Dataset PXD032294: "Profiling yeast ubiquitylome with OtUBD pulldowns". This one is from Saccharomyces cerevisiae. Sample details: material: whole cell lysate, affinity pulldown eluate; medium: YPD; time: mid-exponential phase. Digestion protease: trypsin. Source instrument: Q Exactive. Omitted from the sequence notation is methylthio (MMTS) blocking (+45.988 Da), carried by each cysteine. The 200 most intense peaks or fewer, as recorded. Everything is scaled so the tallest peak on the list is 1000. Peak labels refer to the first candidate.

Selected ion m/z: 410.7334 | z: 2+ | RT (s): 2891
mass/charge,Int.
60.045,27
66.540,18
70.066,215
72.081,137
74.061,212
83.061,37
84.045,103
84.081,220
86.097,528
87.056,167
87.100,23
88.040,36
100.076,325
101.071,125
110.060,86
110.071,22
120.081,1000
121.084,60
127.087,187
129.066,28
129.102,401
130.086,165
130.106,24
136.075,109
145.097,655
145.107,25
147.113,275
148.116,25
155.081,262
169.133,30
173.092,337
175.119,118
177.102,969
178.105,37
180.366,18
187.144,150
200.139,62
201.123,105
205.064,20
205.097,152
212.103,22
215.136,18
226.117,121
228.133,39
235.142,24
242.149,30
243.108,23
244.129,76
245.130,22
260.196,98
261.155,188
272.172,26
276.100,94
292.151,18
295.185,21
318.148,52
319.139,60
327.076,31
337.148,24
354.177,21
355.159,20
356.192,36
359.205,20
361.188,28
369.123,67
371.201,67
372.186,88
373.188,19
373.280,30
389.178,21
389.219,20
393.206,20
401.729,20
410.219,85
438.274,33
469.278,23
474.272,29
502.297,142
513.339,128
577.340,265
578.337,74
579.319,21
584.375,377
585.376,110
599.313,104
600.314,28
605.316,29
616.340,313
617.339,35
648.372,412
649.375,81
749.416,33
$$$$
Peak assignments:
- T immonium, 74.061
- K-NH3 immonium, 84.081
- L/I immonium, 86.097
- L/I immonium iso1, 87.100
- y1-H2O, 129.102
- y1-NH3, 130.086
- y1-H2O iso1, 130.106
- a2, 145.097
- y1, 147.113
- y1 iso1, 148.116
- b2-H2O, 155.081
- b2, 173.092
- b3-H2O, 226.117
- b3, 244.129
- b3 iso1, 245.130
- y2, 260.196
- internal AGM(ox), 276.100
- internal GM(ox)L, 318.148
- y3, 373.280
- parent-H2O++, 401.729
- y5-CH4SO, 513.339
- y5, 577.340
- y6-CH4SO, 584.375
- y6-CH4SO iso1, 585.376
- y6, 648.372
- y6 iso1, 649.375
- y7, 749.416
Leading candidate: ATAGM(ox)LLK
Probability correct: 0.99
Chemical formula: C35H65N9O11S | Theoretical neutral mass: 819.4524 Da | Error: -0.2 ppm | Explained intensity: 45% | Taxon: Saccharomyces cerevisiae | Residues whose order the peaks leave open: G4-M5